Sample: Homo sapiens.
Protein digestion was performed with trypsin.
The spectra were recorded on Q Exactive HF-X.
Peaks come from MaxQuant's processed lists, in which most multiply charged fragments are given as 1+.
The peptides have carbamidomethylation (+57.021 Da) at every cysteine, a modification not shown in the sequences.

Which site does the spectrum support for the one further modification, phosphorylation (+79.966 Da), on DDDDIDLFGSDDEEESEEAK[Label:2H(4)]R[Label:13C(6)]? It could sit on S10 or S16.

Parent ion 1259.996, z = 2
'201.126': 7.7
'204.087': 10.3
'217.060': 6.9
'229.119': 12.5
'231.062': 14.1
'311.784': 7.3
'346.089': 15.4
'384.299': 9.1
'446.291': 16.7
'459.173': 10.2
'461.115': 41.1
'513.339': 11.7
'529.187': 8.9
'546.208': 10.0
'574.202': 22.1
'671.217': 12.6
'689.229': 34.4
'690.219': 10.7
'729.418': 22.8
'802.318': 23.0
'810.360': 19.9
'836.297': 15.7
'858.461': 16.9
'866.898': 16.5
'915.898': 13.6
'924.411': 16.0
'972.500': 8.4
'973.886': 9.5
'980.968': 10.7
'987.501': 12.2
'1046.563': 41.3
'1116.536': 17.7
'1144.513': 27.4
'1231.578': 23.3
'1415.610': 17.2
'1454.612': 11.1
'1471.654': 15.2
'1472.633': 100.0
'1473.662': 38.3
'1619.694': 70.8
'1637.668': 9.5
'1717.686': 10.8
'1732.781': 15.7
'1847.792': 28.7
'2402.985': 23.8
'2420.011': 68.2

The site is S10, that is, DDDDIDLFGS[Phospho]DDEEESEEAK[Label:2H(4)]R[Label:13C(6)]. S10 fits y_6 at 729.418, y_9 at 1116.536 and y_10 at 1231.578; the alternative, S16, fails to.

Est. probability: 99%
Annotation: int(DI-CO) = 201.126, int(DI) = 229.119, b_2 = 231.062, b_3 = 346.089, y_3 = 384.299, int(DDDI) = 459.173, b_4 = 461.115, y_4 = 513.339, a_5 = 546.208, b_5 = 574.202, b_6-H2O = 671.217, b_6 = 689.229, y_6 = 729.418, b_7 = 802.318, y_14-H3PO4++ = 810.360, y_7 = 858.461, y_15-H3PO4++ = 866.898, y_15++ = 915.898, y_16-H3PO4++ = 924.411, y_17-H3PO4++ = 980.968, y_8 = 987.501, y_9 = 1116.536, y_10 = 1231.578, y_12-H3PO4 = 1415.610, y_13-H3PO4 = 1472.633, y_14-H3PO4 = 1619.694, y_14 = 1717.686, y_15-H3PO4 = 1732.781